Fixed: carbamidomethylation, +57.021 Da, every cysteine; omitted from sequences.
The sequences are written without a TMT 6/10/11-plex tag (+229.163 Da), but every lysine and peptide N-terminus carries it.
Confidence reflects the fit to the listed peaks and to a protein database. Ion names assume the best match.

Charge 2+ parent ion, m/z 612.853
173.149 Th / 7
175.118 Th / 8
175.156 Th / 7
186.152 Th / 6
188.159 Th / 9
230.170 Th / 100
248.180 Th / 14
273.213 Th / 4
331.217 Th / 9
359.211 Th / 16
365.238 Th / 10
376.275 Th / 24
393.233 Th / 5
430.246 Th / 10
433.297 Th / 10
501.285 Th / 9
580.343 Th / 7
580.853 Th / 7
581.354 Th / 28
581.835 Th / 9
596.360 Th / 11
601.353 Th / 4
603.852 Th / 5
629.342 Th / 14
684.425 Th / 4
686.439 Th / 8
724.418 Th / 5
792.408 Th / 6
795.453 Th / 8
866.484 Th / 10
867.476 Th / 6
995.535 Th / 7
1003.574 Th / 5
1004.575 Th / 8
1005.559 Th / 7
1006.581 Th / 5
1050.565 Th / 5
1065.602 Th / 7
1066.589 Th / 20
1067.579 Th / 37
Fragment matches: y1 +K at 376.275; y2 +G at 433.297; y3 +Y at 596.360; y4 +Q at 724.418; y5 +A at 795.453; y6 +A at 866.484; b1 +E at 359.211; b2 +A at 430.246; b3 +A at 501.285; b4 +Q at 629.342; b5 +Y at 792.408; a1 at 331.217; a4 at 601.353; precursor-18^2+ at 603.852; whole tag at 230.170
ID: EAAQYGK (99%)
Formula: C49[13C]8H91N11[15N]2O16
Theoretical neutral mass: 1223.6916 Da
Backbone bonds with an ion: 6 of 6
Protein: Thioredoxin reductase 1, cytoplasmic (TXNRD1, Q16881)
Organism: Homo sapiens

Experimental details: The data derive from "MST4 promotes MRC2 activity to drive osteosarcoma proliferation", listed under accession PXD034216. Taxon: Homo sapiens. Digestion: trypsin. Precursors were fragmented using HCD; instrument: Orbitrap Fusion.